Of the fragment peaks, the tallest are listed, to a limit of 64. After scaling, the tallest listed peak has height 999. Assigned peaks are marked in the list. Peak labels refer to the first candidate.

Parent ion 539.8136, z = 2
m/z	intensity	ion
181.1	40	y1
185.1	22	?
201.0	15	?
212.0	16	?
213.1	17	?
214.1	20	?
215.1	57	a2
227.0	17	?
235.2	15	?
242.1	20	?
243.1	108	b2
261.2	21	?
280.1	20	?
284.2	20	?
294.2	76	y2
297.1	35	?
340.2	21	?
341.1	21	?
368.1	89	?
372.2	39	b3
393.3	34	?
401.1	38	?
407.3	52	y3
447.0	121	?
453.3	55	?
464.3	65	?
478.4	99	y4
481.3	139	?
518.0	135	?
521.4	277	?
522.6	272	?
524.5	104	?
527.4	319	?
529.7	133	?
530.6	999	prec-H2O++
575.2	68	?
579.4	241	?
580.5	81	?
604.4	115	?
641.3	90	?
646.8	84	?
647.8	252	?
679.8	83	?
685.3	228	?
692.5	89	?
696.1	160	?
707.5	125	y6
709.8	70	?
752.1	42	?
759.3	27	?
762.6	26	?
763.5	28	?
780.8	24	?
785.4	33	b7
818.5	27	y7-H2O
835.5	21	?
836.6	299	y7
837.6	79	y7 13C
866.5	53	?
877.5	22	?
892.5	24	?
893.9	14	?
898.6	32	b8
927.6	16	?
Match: LEETQALLR(+6.02), 0.99
Monoisotopic mass: 1077.6126 Da | Share of listed intensity explained: 35% | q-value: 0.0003 | Protein: Dynactin subunit 1 (DCTN1, Q14203) | Location: 998-1006 | Neutral mass: 1077.613 Da

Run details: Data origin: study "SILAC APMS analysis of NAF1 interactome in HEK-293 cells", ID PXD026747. In terms of species, the sample is from Homo sapiens. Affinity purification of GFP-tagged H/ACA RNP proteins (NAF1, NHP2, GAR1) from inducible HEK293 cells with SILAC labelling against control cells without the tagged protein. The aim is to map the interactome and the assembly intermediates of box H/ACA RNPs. Sample conditions: strain: Flp-In T-REx 293; material: cells; time: 3 h induction. Proteolytic enzyme: trypsin. Spectrometer: LTQ Orbitrap Elite. MS2 resolution: low (0.5 m/z tolerance).